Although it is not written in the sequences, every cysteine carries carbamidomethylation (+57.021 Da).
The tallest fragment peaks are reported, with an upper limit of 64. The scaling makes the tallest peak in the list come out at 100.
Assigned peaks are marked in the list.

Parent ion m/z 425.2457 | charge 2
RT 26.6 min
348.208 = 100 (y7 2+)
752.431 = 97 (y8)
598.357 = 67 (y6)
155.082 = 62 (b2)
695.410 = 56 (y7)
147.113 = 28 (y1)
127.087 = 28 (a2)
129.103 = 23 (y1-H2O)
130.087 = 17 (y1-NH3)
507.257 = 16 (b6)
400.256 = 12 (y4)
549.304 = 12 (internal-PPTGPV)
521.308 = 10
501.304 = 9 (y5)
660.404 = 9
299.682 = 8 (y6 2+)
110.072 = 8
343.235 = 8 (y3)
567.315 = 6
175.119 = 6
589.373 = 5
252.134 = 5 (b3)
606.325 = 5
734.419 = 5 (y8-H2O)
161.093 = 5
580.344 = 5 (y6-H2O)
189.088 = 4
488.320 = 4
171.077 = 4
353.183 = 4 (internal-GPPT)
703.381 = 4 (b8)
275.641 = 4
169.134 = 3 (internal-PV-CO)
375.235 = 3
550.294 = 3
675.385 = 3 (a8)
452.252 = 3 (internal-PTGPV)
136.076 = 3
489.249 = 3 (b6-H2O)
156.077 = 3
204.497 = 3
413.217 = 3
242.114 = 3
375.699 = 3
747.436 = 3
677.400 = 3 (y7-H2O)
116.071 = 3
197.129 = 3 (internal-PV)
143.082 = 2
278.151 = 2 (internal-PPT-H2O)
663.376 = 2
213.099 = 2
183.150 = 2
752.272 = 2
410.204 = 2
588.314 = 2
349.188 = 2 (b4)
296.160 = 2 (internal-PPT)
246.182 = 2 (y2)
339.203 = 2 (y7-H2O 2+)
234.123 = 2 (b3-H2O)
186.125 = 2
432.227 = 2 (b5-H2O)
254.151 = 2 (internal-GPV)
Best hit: PGPPTGPVK
P(correct): 99%
Calculated monoisotopic mass: 848.4756 Da
Explained intensity: 84%
Bond coverage: 8 of 8
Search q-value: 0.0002
Order not fixed by the main ion series: none

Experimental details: The analysed material came from Homo sapiens. Experimental condition: run type: pooled QC; method: Q Exactive HF-X, label-free data-dependent acquisition, unfractionated. The protein sample was treated with trypsin for digestion. MS/MS fragmentation: HCD.